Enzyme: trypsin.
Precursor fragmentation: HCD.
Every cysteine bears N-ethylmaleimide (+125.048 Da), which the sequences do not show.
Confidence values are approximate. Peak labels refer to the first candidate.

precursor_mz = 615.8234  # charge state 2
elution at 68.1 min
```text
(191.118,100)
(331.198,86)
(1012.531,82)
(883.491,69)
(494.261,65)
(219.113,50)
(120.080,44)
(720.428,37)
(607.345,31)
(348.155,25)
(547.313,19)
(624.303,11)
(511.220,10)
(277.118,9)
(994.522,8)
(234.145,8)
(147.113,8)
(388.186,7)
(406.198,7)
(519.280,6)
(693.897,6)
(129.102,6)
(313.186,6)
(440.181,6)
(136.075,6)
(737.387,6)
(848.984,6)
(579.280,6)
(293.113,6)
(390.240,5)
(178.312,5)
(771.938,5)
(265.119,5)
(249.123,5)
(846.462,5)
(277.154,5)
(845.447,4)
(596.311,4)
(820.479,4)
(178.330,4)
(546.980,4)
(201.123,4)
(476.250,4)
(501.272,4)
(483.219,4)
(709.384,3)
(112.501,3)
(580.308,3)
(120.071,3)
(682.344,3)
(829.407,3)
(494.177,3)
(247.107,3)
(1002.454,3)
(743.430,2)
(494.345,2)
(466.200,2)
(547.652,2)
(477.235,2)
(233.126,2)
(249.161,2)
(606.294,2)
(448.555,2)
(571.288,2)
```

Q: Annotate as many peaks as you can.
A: a2 (191.118); y3 (331.198); y8 (1012.531); y7 (883.491); y4 (494.261); b2 (219.113); immonium F (120.080); y6 (720.428); y5 (607.345); b3 (348.155); b5 (624.303); b4 (511.220); internal FE (277.118); y8-H2O (994.522); y2 (234.145); y1 (147.113); internal EYL-H2O (388.186); internal EYL (406.198); internal EYLL (519.280); y1-H2O (129.102); y3-H2O (313.186); internal FEY (440.181); immonium Y (136.075); b6 (737.387); internal EY (293.113); internal YLL (390.240); internal EY-CO (265.119); internal FE-CO (249.123); internal YL (277.154); a5 (596.311); y4-H2O (476.250); y9^2 (580.308); y4-NH3 (477.235); internal YL-CO (249.161); b5-H2O (606.294)

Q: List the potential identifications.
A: {"AFEYLLYPSK": 0.99}

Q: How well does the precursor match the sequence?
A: The expected m/z is 615.8239, making the error -0.8 ppm.